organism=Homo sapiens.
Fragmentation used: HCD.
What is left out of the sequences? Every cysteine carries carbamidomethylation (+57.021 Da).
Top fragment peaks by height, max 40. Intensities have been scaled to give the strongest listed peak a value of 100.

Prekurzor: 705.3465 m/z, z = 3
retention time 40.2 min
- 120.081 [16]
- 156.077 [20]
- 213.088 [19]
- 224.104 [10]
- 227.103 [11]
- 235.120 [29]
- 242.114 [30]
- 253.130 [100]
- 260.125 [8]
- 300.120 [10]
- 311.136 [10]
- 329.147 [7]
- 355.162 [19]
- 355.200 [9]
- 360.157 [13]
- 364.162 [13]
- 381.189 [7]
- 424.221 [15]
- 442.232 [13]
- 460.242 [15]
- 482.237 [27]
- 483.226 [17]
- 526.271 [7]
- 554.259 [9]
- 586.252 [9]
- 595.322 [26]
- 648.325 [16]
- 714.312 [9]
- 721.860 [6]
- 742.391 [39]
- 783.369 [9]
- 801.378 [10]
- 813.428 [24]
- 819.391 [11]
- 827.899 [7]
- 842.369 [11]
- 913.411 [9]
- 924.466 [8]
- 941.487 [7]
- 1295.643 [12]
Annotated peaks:
156.077 → y_1 +H
253.130 → y_2 +P
381.189 → y_3 +Q
482.237 → y_4 +T
595.322 → y_5 +L
742.391 → y_6 +F
813.428 → y_7 +A
941.487 → y_8 +Q
1295.643 → y_11 +PEQ
648.325 → y_11 2+
721.860 → y_12 2+ +F
827.899 → y_14 2+ +PD
260.125 → b_3 +AST
460.242 → b_5 +LS
819.391 → b_8 +PDF
235.120 → y_2-H2O
364.162 → y_3-NH3
924.466 → y_8-NH3
526.271 → y_9-H2O 2+
242.114 → b_3-H2O
355.200 → b_4-H2O
442.232 → b_5-H2O
801.378 → b_8-H2O
213.088 → PD internal
227.103 → PE internal
300.120 → SPD internal
355.162 → PEQ internal
360.157 → PDF internal
554.259 → PEQQA internal
586.252 → PDFPE internal
714.312 → PDFPEQ internal
120.081 → immonium F
Proposed peptides:
1. ASTLSPDFPEQQAFLTQPH - very strong
Mods: none
Chemical formula: C95H140N24O31
Precursor mass error: +2.9 ppm
Bond coverage: 12 of 18
Protein: E3 ubiquitin-protein ligase rififylin (RFFL, Q8WZ73)
Protein positions: 148-166
Residues the ladder does not order: A1-T3, L4-S5, P6-D7, P9-Q11